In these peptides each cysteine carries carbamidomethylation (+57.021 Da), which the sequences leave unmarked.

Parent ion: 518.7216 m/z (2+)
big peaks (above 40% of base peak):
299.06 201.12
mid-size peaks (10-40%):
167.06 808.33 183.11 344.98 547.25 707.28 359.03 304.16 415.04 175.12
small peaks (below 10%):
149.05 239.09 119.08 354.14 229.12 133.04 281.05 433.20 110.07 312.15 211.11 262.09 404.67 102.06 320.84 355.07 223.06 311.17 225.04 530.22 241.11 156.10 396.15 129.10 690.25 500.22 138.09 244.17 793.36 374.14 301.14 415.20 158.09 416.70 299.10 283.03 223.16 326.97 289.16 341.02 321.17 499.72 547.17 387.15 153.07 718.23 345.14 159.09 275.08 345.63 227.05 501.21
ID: EVTCNEER (99%)
Modifications: only the fixed ones
Molecular formula: C39H65N13O18S
Bond coverage: 6 of 7
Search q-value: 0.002
Source protein: C3/C5 convertase (LOC106563698, A0A1S3L2E5)
Position in protein: 27-34
Neutral mass: 1035.429 Da
Order taken from the database: E1-V2
Annotated peaks: 175.12 [y1] | 304.16 [y2] | 433.20 [y3] | 547.25 [y4] | 707.28 [y5] | 354.14 [y5 2+] | 808.33 [y6] | 404.67 [y6 2+] | 229.12 [b2] | 158.09 [y1-NH3] | 415.20 [y3-H2O] | 530.22 [y4-NH3] | 690.25 [y5-NH3] | 345.14 [y5-H2O 2+] | 345.63 [y5-NH3 2+] | 396.15 [y6-NH3 2+] | 211.11 [b2-H2O] | 312.15 [b3-H2O] | 102.06 [a1] | 201.12 [a2] | 133.04 [imm. C(cam)]

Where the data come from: The sample is from Salmo salar. Enzyme used for proteolysis: trypsin. Fragment spectra were generated by HCD and measured on Q Exactive.